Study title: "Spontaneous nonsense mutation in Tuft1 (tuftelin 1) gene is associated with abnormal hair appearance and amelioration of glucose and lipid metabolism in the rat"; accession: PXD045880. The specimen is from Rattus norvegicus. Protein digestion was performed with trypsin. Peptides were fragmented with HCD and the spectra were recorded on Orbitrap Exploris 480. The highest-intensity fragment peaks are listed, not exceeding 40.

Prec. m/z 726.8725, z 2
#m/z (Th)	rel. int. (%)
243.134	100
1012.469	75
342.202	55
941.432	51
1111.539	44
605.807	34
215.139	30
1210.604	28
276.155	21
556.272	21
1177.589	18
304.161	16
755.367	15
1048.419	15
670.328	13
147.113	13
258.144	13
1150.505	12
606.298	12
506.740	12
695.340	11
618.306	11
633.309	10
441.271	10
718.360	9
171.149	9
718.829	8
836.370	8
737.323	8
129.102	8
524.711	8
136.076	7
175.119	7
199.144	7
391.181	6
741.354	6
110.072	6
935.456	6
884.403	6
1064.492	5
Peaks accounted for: 147.113: y1 +K | 276.155: y2 +E | 391.181: y3 +D | 618.306: y5 +NI | 755.367: y6 +H | 884.403: y7 +E | 941.432: y8 +G | 1012.469: y9 +A | 506.740: y9++ | 1111.539: y10 +V | 556.272: y10++ | 1210.604: y11 +V | 605.807: y11++ | 670.328: y12++ +E | 243.134: b2 +IE | 342.202: b3 +V | 441.271: b4 +V | 1177.589: b11 | 129.102: y1-H2O | 258.144: y2-H2O | 215.139: a2 | 718.360: precursor-NH3++ | 171.149: internal-VV-CO | 199.144: internal-VV | 110.072: imm. H
Leading candidate: IEVVAGEHNIDEK, almost certain
Modifications: none; Formula: C62H101N17O23; Calculated monoisotopic mass: 1451.7256 Da; Error: +3.3 ppm; Intensity explained: 81%; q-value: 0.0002; Measured neutral mass: 1451.730 Da